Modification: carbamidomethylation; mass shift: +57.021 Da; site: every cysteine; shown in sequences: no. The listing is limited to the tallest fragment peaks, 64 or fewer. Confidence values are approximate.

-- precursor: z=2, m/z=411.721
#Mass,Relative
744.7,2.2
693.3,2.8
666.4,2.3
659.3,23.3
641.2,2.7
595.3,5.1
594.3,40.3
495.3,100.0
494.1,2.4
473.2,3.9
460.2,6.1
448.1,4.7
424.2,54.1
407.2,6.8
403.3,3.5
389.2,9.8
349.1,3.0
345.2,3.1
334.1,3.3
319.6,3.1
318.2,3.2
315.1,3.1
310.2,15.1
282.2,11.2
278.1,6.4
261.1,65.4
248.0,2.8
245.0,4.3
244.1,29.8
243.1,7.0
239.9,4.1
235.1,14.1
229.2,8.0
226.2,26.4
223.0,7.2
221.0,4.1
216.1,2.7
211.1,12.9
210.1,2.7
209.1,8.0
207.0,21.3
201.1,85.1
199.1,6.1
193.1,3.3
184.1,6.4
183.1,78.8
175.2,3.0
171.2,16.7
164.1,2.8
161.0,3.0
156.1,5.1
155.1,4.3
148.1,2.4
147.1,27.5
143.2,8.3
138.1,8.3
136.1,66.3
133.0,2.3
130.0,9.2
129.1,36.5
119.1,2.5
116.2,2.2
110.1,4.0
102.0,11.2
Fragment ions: y(1) = 147.1; y(2) = 261.1; y(3) = 424.2; y(4) = 495.3; y(5) = 594.3; y(6) = 693.3; b(2) = 229.2; y(1)-18 = 129.1; y(2)-18 = 243.1; y(2)-17 = 244.1; y(3)-17 = 407.2; b(2)-18 = 211.1; b(3)-18 = 310.2; b(6)-17 = 659.3; a(1) = 102.0; a(2) = 201.1; imm. Y = 136.1; y(5) isotope = 595.3
Peptide call: EVVAYNK
Probability correct: 99%
Also possible: none found
Chemical formula: C37H59N9O12; Theoretical neutral mass: 821.4283 Da; Explained intensity: 64%; Bonds covered: 6 of 6; Neutral mass: 821.427 Da

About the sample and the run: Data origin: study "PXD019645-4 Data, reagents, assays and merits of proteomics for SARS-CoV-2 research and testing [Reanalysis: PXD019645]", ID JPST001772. Cell lysates digested, fractionated, analysed by LC-MS/MS on an Orbitrap Fusion Lumos. Enzyme used for proteolysis: trypsin. Data acquired on Orbitrap Fusion Lumos. Expect fragment mass errors of up to 0.5 m/z.